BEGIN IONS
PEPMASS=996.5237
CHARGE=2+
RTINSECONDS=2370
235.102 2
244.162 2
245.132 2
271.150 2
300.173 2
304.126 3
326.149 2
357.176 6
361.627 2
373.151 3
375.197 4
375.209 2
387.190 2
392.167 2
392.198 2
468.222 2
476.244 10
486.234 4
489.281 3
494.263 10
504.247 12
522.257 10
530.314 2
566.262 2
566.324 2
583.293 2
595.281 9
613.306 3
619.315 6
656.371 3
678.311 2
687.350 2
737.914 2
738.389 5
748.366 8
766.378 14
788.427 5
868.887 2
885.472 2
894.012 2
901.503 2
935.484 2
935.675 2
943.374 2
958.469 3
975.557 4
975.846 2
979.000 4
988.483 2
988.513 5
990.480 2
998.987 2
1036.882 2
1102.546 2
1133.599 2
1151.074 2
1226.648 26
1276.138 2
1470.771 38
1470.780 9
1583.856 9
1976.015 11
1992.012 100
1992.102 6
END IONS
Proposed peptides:
1. FSSSLPFPNNLNSVLAER, fairly high, 90%
Modifications: none; Intensity explained: 62%; Bonds covered: 7 of 17; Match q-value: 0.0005; Protein: Inhibitor of nuclear factor kappa-B kinase subunit beta (Ikbkb, O88351); Residues: 255-272; Protein's organism: Mus musculus
Marked peaks:
ion	m/z
b3-18	304.126
y3	375.197
a5	494.263
b5-18	504.247
b5	522.257
b6	619.315
y6-18	656.371
b7-18	748.366
b7	766.378
y7	788.427
y8	901.503
y11	1226.648
y13	1470.771
y14	1583.856
parent	1992.012

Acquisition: The material is from Mus musculus. Recorded for this sample: material: bone marrow myeloma cells; treatment: immunoprecipitation with anti-YBX1 antibody; extract: YBX1 immunoprecipitate, in-gel trypsin digest. The proteins underwent trypsin digestion. MS instrument: Q Exactive HF | fragmentation: CID.